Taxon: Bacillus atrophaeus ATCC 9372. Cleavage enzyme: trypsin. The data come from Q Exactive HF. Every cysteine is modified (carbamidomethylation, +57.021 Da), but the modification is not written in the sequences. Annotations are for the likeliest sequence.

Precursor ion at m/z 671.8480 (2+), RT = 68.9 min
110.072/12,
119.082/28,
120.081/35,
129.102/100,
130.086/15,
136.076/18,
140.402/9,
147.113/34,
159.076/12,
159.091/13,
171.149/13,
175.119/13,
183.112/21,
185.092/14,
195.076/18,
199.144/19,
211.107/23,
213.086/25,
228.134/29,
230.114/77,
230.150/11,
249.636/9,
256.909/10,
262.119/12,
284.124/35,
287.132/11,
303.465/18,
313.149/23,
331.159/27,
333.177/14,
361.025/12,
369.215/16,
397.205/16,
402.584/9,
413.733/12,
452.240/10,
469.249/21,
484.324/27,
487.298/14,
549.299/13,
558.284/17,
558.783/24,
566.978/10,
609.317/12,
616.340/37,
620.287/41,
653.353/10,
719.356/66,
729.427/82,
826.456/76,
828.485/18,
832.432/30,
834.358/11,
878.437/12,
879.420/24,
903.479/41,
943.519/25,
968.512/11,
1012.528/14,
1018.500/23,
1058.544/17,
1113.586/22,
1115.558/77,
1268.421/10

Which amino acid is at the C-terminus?
K = lysine.

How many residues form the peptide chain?
The peptide has 13 residues.

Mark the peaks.
147.113 -> y1 | 333.177 -> y3 | 620.287 -> y6 | 719.356 -> y7 | 832.432 -> y8 | 903.479 -> y9 | 452.240 -> y9^2 | 1018.500 -> y10 | 1115.558 -> y11 | 558.284 -> y11^2 | 228.134 -> b2 | 129.102 -> y1-18 | 130.086 -> y1-17 | 211.107 -> b2-17 | 284.124 -> int PDA | 397.205 -> int PDAI | 558.783 -> y11^2 iso1

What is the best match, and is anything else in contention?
{"LNPDAIVTADGEK": 0.99}
Further peaks fit a co-eluting peptide: GATGDDVIELQAR, charge 2, m/z 672.84; its peaks: 175.119 -> y1 | 230.114 -> b3 | 487.298 -> y4 | 616.340 -> y5 | 729.427 -> y6 | 943.519 -> y8 | 1058.544 -> y9